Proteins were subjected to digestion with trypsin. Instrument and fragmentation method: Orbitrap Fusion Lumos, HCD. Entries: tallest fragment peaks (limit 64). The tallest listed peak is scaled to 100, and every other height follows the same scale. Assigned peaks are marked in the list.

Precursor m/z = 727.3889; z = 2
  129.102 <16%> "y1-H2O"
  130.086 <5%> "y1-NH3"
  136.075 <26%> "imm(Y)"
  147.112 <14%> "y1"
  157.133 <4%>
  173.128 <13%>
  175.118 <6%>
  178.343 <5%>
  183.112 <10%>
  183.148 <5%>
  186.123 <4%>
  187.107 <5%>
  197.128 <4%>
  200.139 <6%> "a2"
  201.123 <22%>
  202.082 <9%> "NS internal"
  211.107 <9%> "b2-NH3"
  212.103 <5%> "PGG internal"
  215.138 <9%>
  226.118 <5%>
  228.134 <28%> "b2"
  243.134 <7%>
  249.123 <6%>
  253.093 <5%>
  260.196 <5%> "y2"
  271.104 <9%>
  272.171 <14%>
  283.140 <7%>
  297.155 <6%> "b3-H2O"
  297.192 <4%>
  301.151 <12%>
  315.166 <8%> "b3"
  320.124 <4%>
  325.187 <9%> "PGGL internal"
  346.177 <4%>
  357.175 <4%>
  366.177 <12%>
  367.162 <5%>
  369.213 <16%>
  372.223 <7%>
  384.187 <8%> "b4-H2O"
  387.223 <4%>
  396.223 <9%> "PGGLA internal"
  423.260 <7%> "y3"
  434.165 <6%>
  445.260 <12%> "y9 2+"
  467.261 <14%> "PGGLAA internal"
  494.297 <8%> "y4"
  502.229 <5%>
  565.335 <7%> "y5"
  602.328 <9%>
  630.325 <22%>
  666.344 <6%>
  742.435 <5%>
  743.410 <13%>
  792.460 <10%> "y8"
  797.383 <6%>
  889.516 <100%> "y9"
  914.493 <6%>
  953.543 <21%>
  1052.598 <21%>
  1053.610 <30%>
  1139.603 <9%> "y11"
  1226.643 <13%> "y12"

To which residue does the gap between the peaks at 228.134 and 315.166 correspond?
Gap: 87.032 | Match: serine (S) | Residue mass: 87.032

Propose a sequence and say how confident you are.
LNSSYPGGLAAYIK
Probability correct: 0.99

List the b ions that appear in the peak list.
b2 and b3.

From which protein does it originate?
UDP-sugar pyrophosphorylase (USP, Q9C5I1), residues 66 to 79; the same sequence is also encoded elsewhere (other genes: 2).